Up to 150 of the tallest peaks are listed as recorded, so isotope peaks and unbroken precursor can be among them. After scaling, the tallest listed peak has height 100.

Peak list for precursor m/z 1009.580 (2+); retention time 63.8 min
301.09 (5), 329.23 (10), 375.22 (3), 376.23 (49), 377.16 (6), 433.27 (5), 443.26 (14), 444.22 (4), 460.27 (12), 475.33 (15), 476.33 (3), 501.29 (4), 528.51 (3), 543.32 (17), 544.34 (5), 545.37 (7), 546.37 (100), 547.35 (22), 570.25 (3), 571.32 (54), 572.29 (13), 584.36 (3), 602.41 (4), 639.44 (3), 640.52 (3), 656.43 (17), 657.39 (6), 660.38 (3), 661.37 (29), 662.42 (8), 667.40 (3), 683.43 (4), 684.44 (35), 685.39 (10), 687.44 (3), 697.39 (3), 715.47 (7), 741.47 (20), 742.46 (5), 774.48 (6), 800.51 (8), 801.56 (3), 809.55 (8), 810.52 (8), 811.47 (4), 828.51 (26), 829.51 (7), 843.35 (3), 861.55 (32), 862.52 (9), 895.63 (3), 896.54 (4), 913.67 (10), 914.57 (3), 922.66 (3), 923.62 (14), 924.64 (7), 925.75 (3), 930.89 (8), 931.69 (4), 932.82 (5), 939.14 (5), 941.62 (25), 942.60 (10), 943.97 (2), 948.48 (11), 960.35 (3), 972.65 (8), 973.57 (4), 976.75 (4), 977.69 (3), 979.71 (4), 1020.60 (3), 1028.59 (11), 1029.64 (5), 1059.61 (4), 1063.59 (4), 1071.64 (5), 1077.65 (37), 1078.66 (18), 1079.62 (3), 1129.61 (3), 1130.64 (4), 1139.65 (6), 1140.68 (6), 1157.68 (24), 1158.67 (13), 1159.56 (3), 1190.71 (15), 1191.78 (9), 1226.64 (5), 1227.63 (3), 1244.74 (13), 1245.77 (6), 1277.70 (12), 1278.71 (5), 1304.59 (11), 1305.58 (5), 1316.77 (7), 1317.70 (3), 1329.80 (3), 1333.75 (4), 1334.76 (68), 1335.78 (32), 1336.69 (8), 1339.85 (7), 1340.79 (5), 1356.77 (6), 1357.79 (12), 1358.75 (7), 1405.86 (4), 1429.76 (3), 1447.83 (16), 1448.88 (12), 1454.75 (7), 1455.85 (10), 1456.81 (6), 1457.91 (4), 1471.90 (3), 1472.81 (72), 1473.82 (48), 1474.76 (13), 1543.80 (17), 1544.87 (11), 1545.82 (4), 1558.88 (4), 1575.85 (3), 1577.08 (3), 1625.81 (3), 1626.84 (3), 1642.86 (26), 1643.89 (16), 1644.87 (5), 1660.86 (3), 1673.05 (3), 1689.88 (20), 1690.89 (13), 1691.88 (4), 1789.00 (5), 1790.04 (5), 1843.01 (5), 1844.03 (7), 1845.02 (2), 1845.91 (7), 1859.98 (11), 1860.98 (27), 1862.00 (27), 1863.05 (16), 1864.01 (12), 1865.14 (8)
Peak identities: 376.23 -> y1, 475.33 -> y2, 546.37 -> y3, 661.37 -> y4, 774.48 -> y5, 861.55 -> y6, 1077.65 -> y8, 1190.71 -> y9, 1277.70 -> y10, 1334.76 -> y11, 1447.83 -> y12, 1575.85 -> y13, 1689.88 -> y14, 329.23 -> b1, 443.26 -> b2, 571.32 -> b3, 684.44 -> b4, 741.47 -> b5, 828.51 -> b6, 941.62 -> b7, 1028.59 -> b8, 1157.68 -> b9, 1244.74 -> b10, 1357.79 -> b11, 1472.81 -> b12, 1543.80 -> b13, 1642.86 -> b14, 972.65 -> y7-H2O, 1059.61 -> y8-H2O, 1316.77 -> y11-H2O, 1429.76 -> y12-H2O, 1558.88 -> y13-NH3, 667.40 -> b4-NH3, 923.62 -> b7-H2O, 1139.65 -> b9-H2O, 1226.64 -> b10-H2O, 1339.85 -> b11-H2O, 1454.75 -> b12-H2O, 1455.85 -> b12-NH3, 1625.81 -> b14-NH3, 543.32 -> a3, 656.43 -> a4, 800.51 -> a6, 1129.61 -> a9, 1329.80 -> a11, 377.16 -> y1 M+1, 444.22 -> b2 M+1, 476.33 -> y2 M+1, 547.35 -> y3 M+1, 572.29 -> b3 M+1, 662.42 -> y4 M+1, 685.39 -> b4 M+1, 742.46 -> b5 M+1, 829.51 -> b6 M+1, 862.52 -> y6 M+1, 942.60 -> b7 M+1, 1029.64 -> b8 M+1, 1078.66 -> y8 M+1, 1158.67 -> b9 M+1, 1191.78 -> y9 M+1, 1245.77 -> b10 M+1, 1278.71 -> y10 M+1, 1335.78 -> y11 M+1, 1358.75 -> b11 M+1, 1448.88 -> y12 M+1, 1456.81 -> b12-NH3 M+1, 1473.82 -> b12 M+1, 1544.87 -> b13 M+1, 1626.84 -> b14-NH3 M+1, 1643.89 -> b14 M+1, 1690.89 -> y14 M+1
Ranked matches:
#1 [TMT6plex]-VNQIGSLSESIDAVK[TMT6plex] - 99%
PTMs: a TMT 6/10/11-plex tag on the N-terminus and a TMT 6/10/11-plex tag on K15
Molecular formula: C82[13C]8H154N20[15N]2O29
Bonds covered: 14 of 14
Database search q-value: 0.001
Precursor neutral mass: 2017.145 Da
Residues whose order the peaks leave open: none

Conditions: The biological source of the sample is Pelagomonas calceolata. The sample: strain: CCMP1756; material: cells; medium: Aquil synthetic seawater; mixed conditions: iron replete, deplete and resupply at high and low light, day and night, plus pooled reference; fraction: 10. The proteins were cleaved with trypsin. Recorded with CID fragmentation (instrument: LTQ Orbitrap Velos). The fragment scans are low resolution (about ±0.5 m/z).